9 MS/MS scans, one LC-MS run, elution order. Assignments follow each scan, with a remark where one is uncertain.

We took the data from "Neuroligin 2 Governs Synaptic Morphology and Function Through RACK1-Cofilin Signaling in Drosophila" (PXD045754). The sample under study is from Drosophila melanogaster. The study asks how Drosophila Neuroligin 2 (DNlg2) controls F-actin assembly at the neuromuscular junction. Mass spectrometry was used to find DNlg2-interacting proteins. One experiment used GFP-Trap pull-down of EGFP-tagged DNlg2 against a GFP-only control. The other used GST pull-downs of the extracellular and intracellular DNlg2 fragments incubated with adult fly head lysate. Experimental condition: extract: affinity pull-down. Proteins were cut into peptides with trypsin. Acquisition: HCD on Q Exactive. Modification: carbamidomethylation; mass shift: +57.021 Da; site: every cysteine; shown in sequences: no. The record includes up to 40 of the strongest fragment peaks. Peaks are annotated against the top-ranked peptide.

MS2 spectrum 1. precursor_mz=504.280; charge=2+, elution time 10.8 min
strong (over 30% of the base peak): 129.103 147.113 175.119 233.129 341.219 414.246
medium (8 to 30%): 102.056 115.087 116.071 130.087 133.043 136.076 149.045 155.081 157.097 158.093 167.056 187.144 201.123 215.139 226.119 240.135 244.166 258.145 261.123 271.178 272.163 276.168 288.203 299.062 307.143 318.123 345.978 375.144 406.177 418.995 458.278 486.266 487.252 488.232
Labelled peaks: no assignments
Peptide: no peptide assigned

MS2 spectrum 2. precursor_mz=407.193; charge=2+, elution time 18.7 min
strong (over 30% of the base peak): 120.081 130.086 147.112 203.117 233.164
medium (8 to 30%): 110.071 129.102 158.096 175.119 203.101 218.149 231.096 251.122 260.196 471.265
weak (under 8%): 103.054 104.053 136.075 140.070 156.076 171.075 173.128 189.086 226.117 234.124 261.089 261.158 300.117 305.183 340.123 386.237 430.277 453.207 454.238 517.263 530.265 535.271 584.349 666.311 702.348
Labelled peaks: {"immonium M": 104.05, "immonium F": 120.08, "y1-H2O": 129.10, "y1-NH3": 130.09, "y1": 147.11, "int. TS-H2O": 171.08, "int. TS": 189.09, "int. ET-CO": 203.10, "y2": 218.15, "int. ET": 231.10, "a2": 251.12, "int. ME": 261.09, "y3": 305.18, "y5-H2O": 517.26, "y5": 535.27, "y6": 666.31}
Peptide: FMETSAK, probability 90%
Stretches of unproven order: E3-T4

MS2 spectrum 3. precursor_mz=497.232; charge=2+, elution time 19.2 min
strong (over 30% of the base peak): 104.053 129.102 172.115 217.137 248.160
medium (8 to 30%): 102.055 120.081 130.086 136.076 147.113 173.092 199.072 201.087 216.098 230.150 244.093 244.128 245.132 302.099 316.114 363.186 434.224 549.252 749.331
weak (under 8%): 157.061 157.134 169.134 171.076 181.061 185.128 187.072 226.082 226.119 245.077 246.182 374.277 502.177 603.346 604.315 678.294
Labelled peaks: {"immonium E": 102.06, "immonium M": 104.05, "y1-H2O": 129.10, "y1-NH3": 130.09, "y1": 147.11, "int. LA-CO": 157.13, "int. AE-CO": 173.09, "int. LA": 185.13, "int. DA": 187.07, "int. AE": 201.09, "a2": 217.14, "y2-H2O": 230.15, "int. ED": 245.08, "b2": 245.13, "y2": 248.16, "int. DAD": 302.10, "int. AED": 316.11, "y3": 363.19, "y4": 434.22, "y5": 549.25, "y6": 678.29, "y7": 749.33}
Peptide: MLAEDADTK, probability 99%
Stretches of unproven order: M1-L2

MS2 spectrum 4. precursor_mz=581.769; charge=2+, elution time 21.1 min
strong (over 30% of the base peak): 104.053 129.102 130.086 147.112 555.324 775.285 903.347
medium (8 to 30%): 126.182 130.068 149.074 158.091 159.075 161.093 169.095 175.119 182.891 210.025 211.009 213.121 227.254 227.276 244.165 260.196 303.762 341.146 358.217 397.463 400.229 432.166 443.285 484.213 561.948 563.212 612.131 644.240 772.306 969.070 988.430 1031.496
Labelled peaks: {"immonium M": 104.05, "y1-H2O": 129.10, "y1-NH3": 130.09, "y1": 147.11, "y2": 260.20, "int. PDQ": 341.15, "int. CDR": 432.17, "int. DRPD": 484.21, "b4": 563.21, "b6": 775.29, "b7": 903.35, "y8": 1031.50}
Peptide: MCDRPDQLK, probability 85%
Stretches of unproven order: C2-R4, P5-D6

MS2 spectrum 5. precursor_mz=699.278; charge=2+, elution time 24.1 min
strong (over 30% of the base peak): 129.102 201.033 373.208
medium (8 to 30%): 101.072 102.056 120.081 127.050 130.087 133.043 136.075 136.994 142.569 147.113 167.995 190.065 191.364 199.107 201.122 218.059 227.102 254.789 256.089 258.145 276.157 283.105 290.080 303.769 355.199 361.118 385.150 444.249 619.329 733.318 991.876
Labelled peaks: {"immonium E": 102.06, "immonium F": 120.08, "y1-H2O": 129.10, "y1-NH3": 130.09, "immonium C(cam)": 133.04, "y1": 147.11, "a2": 190.07, "int. PE-CO": 199.11, "b2": 218.06, "int. PE": 227.10, "y2-H2O": 258.15, "y2": 276.16, "int. CE": 290.08, "y3-H2O": 355.20, "int. CEA": 361.12, "y3": 373.21, "y4": 444.25, "y6": 733.32}
Peptide: GCENGFCEAPEK, probability 95%
Stretches of unproven order: G1-C2, E3-F6, C7-E8

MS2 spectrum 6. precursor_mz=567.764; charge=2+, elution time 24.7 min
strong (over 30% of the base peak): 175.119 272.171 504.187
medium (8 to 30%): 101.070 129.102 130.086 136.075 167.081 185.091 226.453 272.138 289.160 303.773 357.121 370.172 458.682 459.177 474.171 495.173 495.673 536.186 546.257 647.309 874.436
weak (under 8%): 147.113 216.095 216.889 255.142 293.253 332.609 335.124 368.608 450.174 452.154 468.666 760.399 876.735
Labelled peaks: {"immonium Q": 101.07, "y1": 175.12, "y2-NH3": 272.14, "y2": 289.16, "b3-H2O": 357.12, "y4": 546.26, "y5": 647.31, "y6": 760.40, "y7": 874.44}
Peptide: EMNLTQENR, probability 95%
Stretches of unproven order: E1-M2, Q6-E7

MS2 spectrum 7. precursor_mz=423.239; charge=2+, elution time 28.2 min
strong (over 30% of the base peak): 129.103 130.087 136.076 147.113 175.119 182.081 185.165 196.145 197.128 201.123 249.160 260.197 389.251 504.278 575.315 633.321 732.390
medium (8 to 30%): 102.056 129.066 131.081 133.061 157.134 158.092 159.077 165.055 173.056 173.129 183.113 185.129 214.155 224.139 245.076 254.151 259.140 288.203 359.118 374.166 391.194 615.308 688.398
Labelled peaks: {"immonium E": 102.06, "y1-NH3": 158.09, "y1": 175.12, "a2": 185.17, "y2-NH3": 259.14, "y3": 389.25, "y4": 504.28, "y5-H2O": 615.31, "y5": 633.32, "y6": 732.39}
Peptide: IVEDLTR, probability 95%
Stretches of unproven order: L5-T6

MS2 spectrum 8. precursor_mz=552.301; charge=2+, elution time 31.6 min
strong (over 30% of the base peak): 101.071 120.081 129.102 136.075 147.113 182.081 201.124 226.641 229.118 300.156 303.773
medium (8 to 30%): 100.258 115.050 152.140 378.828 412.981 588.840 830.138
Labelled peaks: no assignments
Peptide: unidentified

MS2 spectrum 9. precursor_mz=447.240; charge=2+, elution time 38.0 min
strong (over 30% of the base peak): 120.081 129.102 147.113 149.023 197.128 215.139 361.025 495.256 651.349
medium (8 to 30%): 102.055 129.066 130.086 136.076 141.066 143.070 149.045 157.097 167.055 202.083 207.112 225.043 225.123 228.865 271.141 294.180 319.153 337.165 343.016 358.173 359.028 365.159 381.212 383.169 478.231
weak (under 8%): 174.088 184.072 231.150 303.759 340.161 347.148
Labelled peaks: {"a1": 102.06, "immonium F": 120.08, "y1-H2O": 129.10, "y1-NH3": 130.09, "y1": 147.11, "a2": 215.14, "b2-H2O": 225.12, "int. GVN": 271.14, "y2": 294.18, "int. GVNS": 358.17, "y3": 381.21, "y4-NH3": 478.23, "y4": 495.26, "y6": 651.35}
Peptide: ELGVNSFK, probability 95%
Stretches of unproven order: E1-L2, G3-V4